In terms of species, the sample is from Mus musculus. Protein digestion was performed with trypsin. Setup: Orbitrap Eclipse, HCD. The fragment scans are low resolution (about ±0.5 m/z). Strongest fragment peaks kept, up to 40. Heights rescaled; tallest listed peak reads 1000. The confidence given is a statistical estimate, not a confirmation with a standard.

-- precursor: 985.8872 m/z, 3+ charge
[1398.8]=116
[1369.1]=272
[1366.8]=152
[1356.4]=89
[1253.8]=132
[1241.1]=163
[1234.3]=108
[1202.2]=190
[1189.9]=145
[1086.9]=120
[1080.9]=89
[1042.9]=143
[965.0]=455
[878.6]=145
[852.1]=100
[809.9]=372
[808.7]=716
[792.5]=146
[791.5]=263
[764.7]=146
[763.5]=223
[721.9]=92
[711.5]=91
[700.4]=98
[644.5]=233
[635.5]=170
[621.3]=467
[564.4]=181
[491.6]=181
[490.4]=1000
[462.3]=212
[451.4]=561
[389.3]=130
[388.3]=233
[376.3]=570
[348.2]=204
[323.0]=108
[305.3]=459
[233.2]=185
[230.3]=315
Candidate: (+304.21)-ANPGFSM(+15.99)LDFLSDK(+304.21)PFIK(+304.21)
How sure: confident, 99%
Modified residues: a TMTpro tag on the N-terminus, oxidation on M7, a TMTpro tag on K14 and a TMTpro tag on K18; Elemental formula: C119[13C]21H218N24[15N]6O36S; Precursor error: +0.0 ppm; Share of listed intensity explained: 57%; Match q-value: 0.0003; From protein: Adipocyte plasma membrane-associated protein (Apmap, Q9D7N9); Location: 324-341; Neutral mass: 2954.640 Da; Order not fixed by the main ion series: P3-G4, M7-D9, F10-D13
Peak identities:
[1398.8]=116 ?
[1369.1]=272 ?
[1366.8]=152 ?
[1356.4]=89 ?
[1253.8]=132 ?
[1241.1]=163 ?
[1234.3]=108 ?
[1202.2]=190 ?
[1189.9]=145 ?
[1086.9]=120 ?
[1080.9]=89 ?
[1042.9]=143 ?
[965.0]=455 ?
[878.6]=145 b6
[852.1]=100 y9(2+)
[809.9]=372 y4 13C
[808.7]=716 y4
[792.5]=146 b5 13C
[791.5]=263 b5
[764.7]=146 ?
[763.5]=223 a5
[721.9]=92 ?
[711.5]=91 y3
[700.4]=98 ?
[644.5]=233 b4
[635.5]=170 ?
[621.3]=467 y5(2+)
[564.4]=181 y2
[491.6]=181 b2 13C
[490.4]=1000 b2
[462.3]=212 a2
[451.4]=561 y1
[389.3]=130 ?
[388.3]=233 ?
[376.3]=570 b1
[348.2]=204 ?
[323.0]=108 b4(2+)
[305.3]=459 ?
[233.2]=185 ?
[230.3]=315 ?